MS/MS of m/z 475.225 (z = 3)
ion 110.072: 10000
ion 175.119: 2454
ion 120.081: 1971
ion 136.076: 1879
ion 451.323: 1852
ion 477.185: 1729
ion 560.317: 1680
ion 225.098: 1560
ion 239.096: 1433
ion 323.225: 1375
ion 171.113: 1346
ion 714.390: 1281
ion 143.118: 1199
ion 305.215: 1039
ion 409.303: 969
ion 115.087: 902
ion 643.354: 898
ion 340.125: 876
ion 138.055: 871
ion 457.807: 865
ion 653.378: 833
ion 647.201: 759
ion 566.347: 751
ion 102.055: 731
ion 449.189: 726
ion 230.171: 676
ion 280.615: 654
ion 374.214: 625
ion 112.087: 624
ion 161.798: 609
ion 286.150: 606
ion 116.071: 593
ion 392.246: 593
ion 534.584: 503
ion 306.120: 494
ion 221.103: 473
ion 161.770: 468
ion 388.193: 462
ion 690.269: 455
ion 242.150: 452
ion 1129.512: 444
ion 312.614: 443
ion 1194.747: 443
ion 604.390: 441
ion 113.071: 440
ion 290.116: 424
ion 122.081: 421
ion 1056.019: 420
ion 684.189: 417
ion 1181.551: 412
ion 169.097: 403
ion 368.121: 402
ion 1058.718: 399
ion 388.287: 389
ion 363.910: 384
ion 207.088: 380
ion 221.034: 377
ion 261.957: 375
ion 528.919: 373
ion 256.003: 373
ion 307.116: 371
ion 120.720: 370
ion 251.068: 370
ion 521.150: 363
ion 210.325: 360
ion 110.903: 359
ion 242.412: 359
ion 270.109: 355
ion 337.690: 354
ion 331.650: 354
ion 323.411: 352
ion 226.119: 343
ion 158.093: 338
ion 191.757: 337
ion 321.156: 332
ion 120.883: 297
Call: HSDHM[Oxidation]FSDK[TMTpro], probability 99%
Modifications: oxidation on M5 and a TMTpro tag on K9
Matched intensity: 39%
Bond coverage: 7 of 8
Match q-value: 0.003
Stretches of unproven order: H1-S2
Ions assigned: 110.07 -> immonium H, 120.08 -> immonium F, 451.32 -> y1, 477.19 -> b4, 225.10 -> b2, 239.10 -> b4++, 305.22 -> tag ion, 340.13 -> b3, 653.38 -> y3, 566.35 -> y2, 449.19 -> a4, 312.61 -> b5++, 1181.55 -> y7-H2O, 207.09 -> b2-H2O

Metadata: Sample origin: Homo sapiens. Time-resolved IMPRINTS-CETSA (thermal shift proteomics) study of PC3 prostate cancer cells treated with 1 mM gemfibrozil, to find proteins whose thermal stability changes over time after treatment. DMSO control and four treatment times (30 min, 2 h, 6 h, 12 h) in three biological replicates were TMT16-multiplexed per heating temperature and fractionated before LC-MS. The sample: strain: PC3; fraction: 18. Digestion enzyme: trypsin. Instrument used: Q Exactive. Fragmentation used: HCD.